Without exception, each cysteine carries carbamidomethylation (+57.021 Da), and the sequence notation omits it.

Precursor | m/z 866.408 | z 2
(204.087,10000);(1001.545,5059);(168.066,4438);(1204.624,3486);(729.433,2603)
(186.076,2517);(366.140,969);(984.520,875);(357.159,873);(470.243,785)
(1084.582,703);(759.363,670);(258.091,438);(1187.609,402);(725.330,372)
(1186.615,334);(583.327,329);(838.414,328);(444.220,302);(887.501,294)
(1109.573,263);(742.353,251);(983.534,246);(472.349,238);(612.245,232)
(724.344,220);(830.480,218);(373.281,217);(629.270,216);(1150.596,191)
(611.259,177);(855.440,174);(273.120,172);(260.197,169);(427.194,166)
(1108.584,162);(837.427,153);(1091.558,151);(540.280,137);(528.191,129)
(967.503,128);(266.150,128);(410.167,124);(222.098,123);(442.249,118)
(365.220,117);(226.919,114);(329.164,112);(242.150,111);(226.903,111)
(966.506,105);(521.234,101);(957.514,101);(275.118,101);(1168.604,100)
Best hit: N[+730.2644]GTPCVLLK
Posterior probability: 90%
Molecular formula: C71H122N14O33S | Calculated mass: 1730.8019 Da | Matched intensity: 85% | Bond coverage: 7 of 8 | From protein: Na+/K+ ATPase beta subunit (A4LAB0) | Position in protein: 177-185
Peak identities:
y(2) 260.197
y(3) 373.281
y(4) 472.349
y(6) 729.433
y(6)^2+ 365.220
y(7) 830.480
y(8) 887.501
b(3) 273.120
b(6) 629.270
b(7) 742.353
b(8) 855.440
b(6)-18 611.259
b(6)-17 612.245
b(7)-18 724.344
b(7)-17 725.330
b(8)-18 837.427
b(8)-17 838.414
oxonium HexNAc-2H2O 168.066
oxonium HexNAc-H2O 186.076
oxonium HexNAc 204.087
oxonium HexHexNAc 366.140
oxonium Hex2HexNAc 528.191
Y0 1001.545
Y1 1204.624
int(PC) 258.091
int(PCV) 357.159
int(PCVL) 470.243
int(PCVLL) 583.327

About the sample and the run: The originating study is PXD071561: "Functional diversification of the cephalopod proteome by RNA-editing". The sample is from Doryteuthis pealeii. Proteolysis was carried out with trypsin. How were the spectra acquired? On Orbitrap Exploris 480, using HCD.